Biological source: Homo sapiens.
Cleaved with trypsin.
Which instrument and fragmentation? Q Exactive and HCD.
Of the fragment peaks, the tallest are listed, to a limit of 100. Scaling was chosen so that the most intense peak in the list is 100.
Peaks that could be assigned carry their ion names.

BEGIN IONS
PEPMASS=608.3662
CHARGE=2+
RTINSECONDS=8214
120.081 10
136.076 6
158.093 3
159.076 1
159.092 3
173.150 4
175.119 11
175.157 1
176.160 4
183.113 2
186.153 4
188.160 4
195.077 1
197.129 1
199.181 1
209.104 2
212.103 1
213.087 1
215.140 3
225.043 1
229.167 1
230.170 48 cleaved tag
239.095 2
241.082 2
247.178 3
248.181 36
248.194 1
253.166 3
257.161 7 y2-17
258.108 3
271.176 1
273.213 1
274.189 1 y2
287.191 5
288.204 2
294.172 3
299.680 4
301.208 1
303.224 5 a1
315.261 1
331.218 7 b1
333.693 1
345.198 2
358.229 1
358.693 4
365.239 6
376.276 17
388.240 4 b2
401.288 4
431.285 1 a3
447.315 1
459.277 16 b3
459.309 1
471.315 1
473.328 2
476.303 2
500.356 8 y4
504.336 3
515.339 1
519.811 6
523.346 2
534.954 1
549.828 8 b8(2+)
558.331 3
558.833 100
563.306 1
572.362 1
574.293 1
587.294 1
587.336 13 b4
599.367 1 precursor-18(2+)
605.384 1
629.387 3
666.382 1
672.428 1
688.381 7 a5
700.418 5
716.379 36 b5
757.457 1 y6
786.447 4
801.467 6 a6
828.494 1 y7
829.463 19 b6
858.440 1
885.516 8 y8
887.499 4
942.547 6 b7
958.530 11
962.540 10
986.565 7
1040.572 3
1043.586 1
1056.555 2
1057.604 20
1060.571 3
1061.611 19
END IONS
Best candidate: [TMT6plex]-TGAQELLRV
Conf.: confident, 99%
PTMs: a TMT 6/10/11-plex tag on the N-terminus; Chemical formula: C50[13C]4H95N14[15N]O16; Species: Homo sapiens; Peptide ends: one end was not made by the enzyme; Order taken from the database: none